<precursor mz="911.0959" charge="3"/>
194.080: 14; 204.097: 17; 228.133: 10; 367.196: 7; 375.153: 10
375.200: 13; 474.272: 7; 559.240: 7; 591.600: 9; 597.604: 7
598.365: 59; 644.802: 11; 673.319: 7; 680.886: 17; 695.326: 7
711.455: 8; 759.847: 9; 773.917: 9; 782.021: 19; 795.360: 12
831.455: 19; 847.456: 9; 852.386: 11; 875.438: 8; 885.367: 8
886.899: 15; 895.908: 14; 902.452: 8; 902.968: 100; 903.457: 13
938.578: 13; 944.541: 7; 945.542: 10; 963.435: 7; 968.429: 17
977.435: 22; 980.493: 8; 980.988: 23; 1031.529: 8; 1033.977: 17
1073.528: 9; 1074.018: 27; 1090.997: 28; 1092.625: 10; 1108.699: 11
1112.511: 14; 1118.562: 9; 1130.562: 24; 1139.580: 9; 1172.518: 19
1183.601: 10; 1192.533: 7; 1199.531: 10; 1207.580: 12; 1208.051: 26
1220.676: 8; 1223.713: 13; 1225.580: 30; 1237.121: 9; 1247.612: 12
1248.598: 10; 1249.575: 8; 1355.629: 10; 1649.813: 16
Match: HIQSNHGLSGDAATEANSYINYAINA (0.90)
Mods: none; Chemical formula: C116H175N35O42; Monoisotopic mass: 2730.2634 Da; Share of listed intensity explained: 25%; Bond coverage: 12 of 25; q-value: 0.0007; Termini: one end was not made by the enzyme; Residues whose order the peaks leave open: H1-A13, N25-A26
Peaks accounted for:
194.080: 14 n/a; 204.097: 17 y2; 228.133: 10 n/a; 367.196: 7 n/a; 375.153: 10 n/a
375.200: 13 n/a; 474.272: 7 n/a; 559.240: 7 n/a; 591.600: 9 n/a; 597.604: 7 n/a
598.365: 59 n/a; 644.802: 11 b13++; 673.319: 7 n/a; 680.886: 17 n/a; 695.326: 7 b14++
711.455: 8 n/a; 759.847: 9 b15++; 773.917: 9 n/a; 782.021: 19 n/a; 795.360: 12 b16++
831.455: 19 n/a; 847.456: 9 n/a; 852.386: 11 b17++; 875.438: 8 n/a; 885.367: 8 n/a
886.899: 15 b18-H2O++; 895.908: 14 b18++; 902.452: 8 n/a; 902.968: 100 n/a; 903.457: 13 n/a
938.578: 13 n/a; 944.541: 7 n/a; 945.542: 10 n/a; 963.435: 7 n/a; 968.429: 17 b19-H2O++
977.435: 22 b19++; 980.493: 8 n/a; 980.988: 23 n/a; 1031.529: 8 n/a; 1033.977: 17 b20++
1073.528: 9 n/a; 1074.018: 27 n/a; 1090.997: 28 b21++; 1092.625: 10 n/a; 1108.699: 11 n/a
1112.511: 14 n/a; 1118.562: 9 n/a; 1130.562: 24 n/a; 1139.580: 9 n/a; 1172.518: 19 b22++
1183.601: 10 n/a; 1192.533: 7 n/a; 1199.531: 10 b23-NH3++; 1207.580: 12 n/a; 1208.051: 26 b23++
1220.676: 8 n/a; 1223.713: 13 n/a; 1225.580: 30 n/a; 1237.121: 9 n/a; 1247.612: 12 n/a
1248.598: 10 n/a; 1249.575: 8 n/a; 1355.629: 10 n/a; 1649.813: 16 n/a

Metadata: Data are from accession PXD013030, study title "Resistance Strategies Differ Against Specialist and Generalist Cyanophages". Recorded for this sample: organism: Synechococcus; treatment: cyanophage infection. The protease here was trypsin. Acquired on Q Exactive with HCD.